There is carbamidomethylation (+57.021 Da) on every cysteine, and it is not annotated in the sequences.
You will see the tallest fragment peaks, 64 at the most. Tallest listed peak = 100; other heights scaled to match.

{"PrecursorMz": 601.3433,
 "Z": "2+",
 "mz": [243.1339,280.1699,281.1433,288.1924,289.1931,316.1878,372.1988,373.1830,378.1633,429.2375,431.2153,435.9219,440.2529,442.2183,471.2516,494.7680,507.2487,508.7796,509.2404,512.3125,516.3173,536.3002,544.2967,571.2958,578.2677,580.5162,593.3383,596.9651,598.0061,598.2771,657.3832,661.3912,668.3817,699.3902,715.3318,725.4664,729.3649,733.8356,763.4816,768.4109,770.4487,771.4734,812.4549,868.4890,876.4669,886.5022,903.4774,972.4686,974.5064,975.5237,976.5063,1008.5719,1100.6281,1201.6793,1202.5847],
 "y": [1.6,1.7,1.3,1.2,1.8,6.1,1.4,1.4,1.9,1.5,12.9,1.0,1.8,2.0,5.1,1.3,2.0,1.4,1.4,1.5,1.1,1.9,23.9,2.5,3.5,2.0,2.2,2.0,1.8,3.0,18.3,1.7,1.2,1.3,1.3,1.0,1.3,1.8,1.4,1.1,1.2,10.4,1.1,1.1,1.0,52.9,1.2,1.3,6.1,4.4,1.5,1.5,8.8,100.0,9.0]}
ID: TK(+86.04)DLIIEQR (confidence 0.90)
Calculated mass: 1200.6714 Da
Intensity explained: 73%
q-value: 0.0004
Protein: Vigilin (Hdlbp, Q8VDJ3)
Neutral mass: 1200.672 Da
Assigned peaks: internal IE = 243.1339, a2 = 288.1924, b2 = 316.1878, b3 = 431.2153, b4 = 544.2967, b5 = 657.3832, y6 = 771.4734, y7-H2O = 868.4890, y7 = 886.5022, y8 = 1100.6281, parent = 1201.6793

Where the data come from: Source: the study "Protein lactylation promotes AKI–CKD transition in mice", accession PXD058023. This one is from Mus musculus. Sample details: material: kidney. Digest: trypsin. Instrument used: timsTOF Pro. These are deconvoluted peaks, so an ion of higher charge, the precursor included, can appear at its 1+ m/z.